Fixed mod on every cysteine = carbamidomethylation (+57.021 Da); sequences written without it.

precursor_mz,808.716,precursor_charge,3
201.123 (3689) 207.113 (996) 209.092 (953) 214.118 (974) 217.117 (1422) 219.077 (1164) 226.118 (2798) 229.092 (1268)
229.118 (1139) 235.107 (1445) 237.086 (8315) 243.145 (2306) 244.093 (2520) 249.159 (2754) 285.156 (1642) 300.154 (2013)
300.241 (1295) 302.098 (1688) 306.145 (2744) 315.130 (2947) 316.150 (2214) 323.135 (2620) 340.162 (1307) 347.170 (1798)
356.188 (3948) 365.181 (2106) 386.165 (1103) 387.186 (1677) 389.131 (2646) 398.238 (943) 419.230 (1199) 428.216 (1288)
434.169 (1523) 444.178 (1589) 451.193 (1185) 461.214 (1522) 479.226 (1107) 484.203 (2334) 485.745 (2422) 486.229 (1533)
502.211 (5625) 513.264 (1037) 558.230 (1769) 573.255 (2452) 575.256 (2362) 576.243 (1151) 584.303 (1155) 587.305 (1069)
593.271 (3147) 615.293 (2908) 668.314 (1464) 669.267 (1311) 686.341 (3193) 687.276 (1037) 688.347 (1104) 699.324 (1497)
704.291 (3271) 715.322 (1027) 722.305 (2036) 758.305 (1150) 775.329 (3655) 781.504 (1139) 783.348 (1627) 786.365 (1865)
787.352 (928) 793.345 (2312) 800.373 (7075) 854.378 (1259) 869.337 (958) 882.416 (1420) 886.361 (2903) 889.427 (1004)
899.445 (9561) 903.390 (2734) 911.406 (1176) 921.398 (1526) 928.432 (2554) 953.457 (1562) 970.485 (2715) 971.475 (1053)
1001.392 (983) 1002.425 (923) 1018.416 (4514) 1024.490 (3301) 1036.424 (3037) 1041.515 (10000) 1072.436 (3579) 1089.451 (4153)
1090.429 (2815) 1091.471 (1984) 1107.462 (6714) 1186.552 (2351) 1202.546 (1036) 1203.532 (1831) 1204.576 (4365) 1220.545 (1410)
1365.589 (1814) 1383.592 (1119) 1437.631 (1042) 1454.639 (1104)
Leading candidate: LSDADIANVAAYIADQAENNKW[Dioxidation]
P(correct): 90%
Molecular formula: C104H158N28O39; Monoisotopic mass: 2423.1241 Da; Explained intensity: 74%; Bond coverage: 20 of 21; From protein: Cytochrome c6 (petJ, O30881); Residues: 96-117; Order not shown by the fragments: L1-S2
Peak annotations: 1041.515 -> b11+; 899.445 -> b9+; 237.086 -> y1+; 800.373 -> b8+; 1107.462 -> y9+; 502.211 -> b5+; 1018.416 -> y8-H2O+; 1204.576 -> b12+; 1089.451 -> y9-H2O+; 356.188 -> int. ANVA; 201.123 -> b2+; 775.329 -> y6-H2O+; 1024.490 -> b11-NH3+; 704.291 -> y5-H2O+; 686.341 -> b7+; 593.271 -> y4+; 1036.424 -> y8+; 315.130 -> int. ADQ; 615.293 -> b6+; 1090.429 -> y9-NH3+; 306.145 -> int. AAY; 903.390 -> y7-H2O+; 970.485 -> b10+; 389.131 -> int. SDAD; 244.093 -> int. DQ; 575.256 -> y4-H2O+; 1186.552 -> b12-H2O+; 484.203 -> b5-H2O+; 793.345 -> y6+; 243.145 -> int. NK; 316.150 -> b3+; 365.181 -> y2+; 722.305 -> y5+; 300.154 -> int. ADI; 1203.532 -> y10-NH3+; 1365.589 -> y11-H2O+; 347.170 -> y2-H2O+; 302.098 -> int. DAD; 387.186 -> b4+; 285.156 -> int. ANV; 783.348 -> b8-NH3+; 953.457 -> b10-NH3+; 486.229 -> int. ENNK; 921.398 -> y7+; 461.214 -> y7++; 668.314 -> b7-H2O+; 235.107 -> int. AY; 882.416 -> b9-NH3+; 1220.545 -> y10+; 229.092 -> int. NN; 419.230 -> int. AAYI; 219.077 -> y1-H2O+; 576.243 -> y4-NH3+; 229.118 -> int. DI; 1383.592 -> y11+; 479.226 -> y3+; 1454.639 -> y12+; 386.165 -> int. ADQA; 1437.631 -> y12-NH3+; 1202.546 -> y10-H2O+; 207.113 -> int. AY-CO; 214.118 -> int. NV; 398.238 -> int. IANV

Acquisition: The study's record names Synechococcus sp. and Picosynechococcus sp. PCC 7002. Proteins were proteolysed with trypsin. Analysis was carried out on Q Exactive HF-X. Fragment m/z values are singly charged equivalents where a charge could be assigned, and as recorded otherwise.